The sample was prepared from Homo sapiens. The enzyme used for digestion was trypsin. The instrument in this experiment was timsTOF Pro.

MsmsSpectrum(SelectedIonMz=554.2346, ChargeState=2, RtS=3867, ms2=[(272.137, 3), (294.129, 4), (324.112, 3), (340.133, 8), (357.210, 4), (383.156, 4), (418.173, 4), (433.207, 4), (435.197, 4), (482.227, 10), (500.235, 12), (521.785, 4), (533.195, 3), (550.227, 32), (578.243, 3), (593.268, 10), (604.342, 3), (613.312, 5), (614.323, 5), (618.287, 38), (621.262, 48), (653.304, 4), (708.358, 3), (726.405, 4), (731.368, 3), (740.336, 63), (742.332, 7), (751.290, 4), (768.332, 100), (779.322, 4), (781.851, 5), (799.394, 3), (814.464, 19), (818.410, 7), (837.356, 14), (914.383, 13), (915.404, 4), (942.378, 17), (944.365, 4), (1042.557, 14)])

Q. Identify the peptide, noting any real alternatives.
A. DRYDAFC[Propionamide]F
Match confidence: 99%

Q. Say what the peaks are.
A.
ion	m/z
b2	272.137
y2	340.133
b3-NH3	418.173
b3	435.197
b4-NH3	533.195
b4	550.227
a5	593.268
b5	621.262
a6	740.336
b6	768.332
a7	914.383
b7	942.378

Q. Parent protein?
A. Hyaluronan and proteoglycan link protein 2 (HAPLN2, Q9GZV7), residues 234 to 241.

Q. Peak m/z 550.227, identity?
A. Ion b4 is the peak at m/z 550.227: the first 4 residues (DRYD), charge 1+.